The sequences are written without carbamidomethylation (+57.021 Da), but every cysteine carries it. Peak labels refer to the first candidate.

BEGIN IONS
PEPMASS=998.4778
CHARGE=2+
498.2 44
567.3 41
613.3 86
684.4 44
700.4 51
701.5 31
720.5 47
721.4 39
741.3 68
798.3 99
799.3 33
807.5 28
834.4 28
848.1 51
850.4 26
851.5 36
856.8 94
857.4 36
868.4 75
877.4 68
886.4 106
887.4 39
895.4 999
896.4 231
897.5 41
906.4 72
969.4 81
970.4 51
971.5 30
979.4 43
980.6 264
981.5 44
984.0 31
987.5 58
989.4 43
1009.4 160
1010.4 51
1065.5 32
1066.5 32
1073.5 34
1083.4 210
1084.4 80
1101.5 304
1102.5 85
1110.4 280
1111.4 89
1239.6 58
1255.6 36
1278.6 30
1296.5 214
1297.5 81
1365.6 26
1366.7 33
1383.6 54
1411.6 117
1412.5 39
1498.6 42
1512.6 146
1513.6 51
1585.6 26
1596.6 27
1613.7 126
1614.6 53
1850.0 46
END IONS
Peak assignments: y4 = 498.2 | y5 = 613.3 | y6 = 684.4 | y7 = 741.3 | y8 = 798.3 | y9 = 895.4 | y10 = 1009.4 | y11 = 1110.4 | y12 = 1239.6 | y13 = 1296.5 | y14 = 1411.6 | y15 = 1512.6 | y16 = 1613.7 | y16^2 = 807.5 | y17^2 = 856.8 | y18^2 = 906.4 | b7 = 700.4 | b9 = 886.4 | b10 = 987.5 | b11 = 1101.5 | b13 = 1255.6 | b15 = 1383.6 | b16 = 1498.6 | b17 = 1585.6 | b19 = 1850.0 | y9-H2O = 877.4 | y13-H2O = 1278.6 | y16-NH3 = 1596.6 | b6-H2O = 567.3 | b9-H2O = 868.4 | b10-H2O = 969.4 | b11-H2O = 1083.4 | b15-H2O = 1365.6 | b15-NH3 = 1366.7 | a11 = 1073.5 | precursor-H2O^2 = 989.4 | y8 13C = 799.3 | b9 13C = 887.4 | y9 13C = 896.4 | b10-H2O 13C = 970.4 | y10 13C = 1010.4 | b11-H2O 13C = 1084.4 | b11 13C = 1102.5 | y11 13C = 1111.4 | y13 13C = 1297.5 | y14 13C = 1412.5 | y15 13C = 1513.6 | y16 13C = 1614.6
Top hit: IAVVTTDGETNPGGADSYTK
ID confidence: 0.99
Modifications: none; Cleavages seen: 17 of 19; Precursor neutral mass: 1994.941 Da

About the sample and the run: The analysed material came from Magallana gigas. Sample details: material: gill mitochondria; extract: phosphoprotein-enriched mitochondrial proteins. The digest was prepared with trypsin. Fragment tolerance: 0.5 m/z.